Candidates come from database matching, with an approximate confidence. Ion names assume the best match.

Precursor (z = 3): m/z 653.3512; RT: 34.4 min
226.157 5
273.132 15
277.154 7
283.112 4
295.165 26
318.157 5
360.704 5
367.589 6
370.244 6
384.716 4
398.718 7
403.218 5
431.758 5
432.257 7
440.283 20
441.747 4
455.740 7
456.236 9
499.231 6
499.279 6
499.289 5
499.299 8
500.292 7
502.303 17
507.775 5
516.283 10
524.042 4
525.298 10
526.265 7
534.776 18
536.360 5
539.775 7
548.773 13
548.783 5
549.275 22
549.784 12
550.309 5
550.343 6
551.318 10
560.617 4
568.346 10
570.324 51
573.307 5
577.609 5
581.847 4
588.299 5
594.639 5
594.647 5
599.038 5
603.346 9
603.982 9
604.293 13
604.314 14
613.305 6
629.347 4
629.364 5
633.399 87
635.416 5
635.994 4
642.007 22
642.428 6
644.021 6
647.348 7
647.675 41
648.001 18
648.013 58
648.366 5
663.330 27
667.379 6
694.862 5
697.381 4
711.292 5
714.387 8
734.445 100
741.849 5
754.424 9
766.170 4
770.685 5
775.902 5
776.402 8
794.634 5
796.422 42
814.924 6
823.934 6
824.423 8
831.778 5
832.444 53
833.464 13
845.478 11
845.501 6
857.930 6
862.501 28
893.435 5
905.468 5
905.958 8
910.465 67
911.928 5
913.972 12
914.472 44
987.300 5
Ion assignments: 295.17 = y2 +YL, 633.40 = y5 +PKI, 734.45 = y6 +T, 862.50 = y7 +Q, 431.76 = y7++, 694.86 = y11++, 370.24 = b4, 499.29 = b5 +E, 570.32 = b6 +A, 667.38 = b7 +P, 796.42 = b8 +E, 398.72 = b8++, 910.47 = b9 +N, 455.74 = b9++, 548.77 = b10++ +W, 663.33 = b12++ +QT, 775.90 = b14++ +PK, 832.44 = b15++ +I, 913.97 = b16++ +Y, 845.48 = y7-NH3, 516.28 = y8-NH3++, 573.31 = y9-NH3++, 277.15 = b6-NH3++, 893.44 = b9-NH3, 539.78 = b10-H2O++, 604.29 = b11-NH3++, 823.93 = b15-NH3++, 905.47 = b16-NH3++, 647.35 = precursor-H2O+++, 647.68 = precursor-NH3+++, 226.16 = internal PK, 502.30 = internal PKIY, 648.01 = precursor-NH3+++ isotope, 776.40 = b14++ isotope
Candidate peptides:
1. AGLKEAPENWQTPKIYL: 99%
Modifications: none | Elemental formula: C91H140N22O26 | Backbone bonds with an ion: 12 of 16 | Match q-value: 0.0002 | Protein: Small ribosomal subunit protein mS38 (Aurkaip1, Q9DCJ7) | Position in protein: 181-197 | Protein's organism: Mus musculus | Observed mass: 1957.032 Da | Residues the ladder does not order: A1-K4, P13-K14

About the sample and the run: Organism of origin: Mus musculus. Recorded for this sample: material: cerebellum; extract: endogenous peptide extract. Digestion: none; peptides measured without protease treatment. Measurements were performed with timsTOF HT as the instrument.